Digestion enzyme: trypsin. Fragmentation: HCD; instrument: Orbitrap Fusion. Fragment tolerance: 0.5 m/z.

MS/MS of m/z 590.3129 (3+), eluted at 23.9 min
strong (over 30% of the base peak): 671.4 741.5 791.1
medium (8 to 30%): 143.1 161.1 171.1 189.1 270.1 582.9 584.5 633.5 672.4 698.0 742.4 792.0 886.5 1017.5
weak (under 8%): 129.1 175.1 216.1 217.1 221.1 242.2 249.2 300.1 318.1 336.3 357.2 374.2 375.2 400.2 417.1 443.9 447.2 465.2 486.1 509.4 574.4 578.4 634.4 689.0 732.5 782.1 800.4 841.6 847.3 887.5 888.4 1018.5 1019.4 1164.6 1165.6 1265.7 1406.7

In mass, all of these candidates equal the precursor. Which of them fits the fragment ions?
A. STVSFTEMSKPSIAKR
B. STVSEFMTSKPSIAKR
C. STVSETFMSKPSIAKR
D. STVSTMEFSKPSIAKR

Final answer: C, STVSETFMSKPSIAKR. Matching b and y ions: 16 for A, 17 for B, 20 for C and 14 for D.

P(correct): 99%
Matched peaks:
175.1	y1 +R
374.2	y3 +AK
574.4	y5 +SI
671.4	y6 +P
336.3	y6^2+
886.5	y8 +SK
443.9	y8^2+
1017.5	y9 +M
509.4	y9^2+
1164.6	y10 +F
582.9	y10^2+
1265.7	y11 +T
633.5	y11^2+
698.0	y12^2+ +E
741.5	y13^2+ +S
791.1	y14^2+ +V
189.1	b2 +ST
375.2	b4 +VS
689.0	y12-H2O^2+
732.5	y13-H2O^2+
782.1	y14-H2O^2+
171.1	b2-H2O
270.1	b3-H2O
161.1	a2
584.5	p-H2O^3+
672.4	y6 13C
887.5	y8 13C
1018.5	y9 13C
1165.6	y10 13C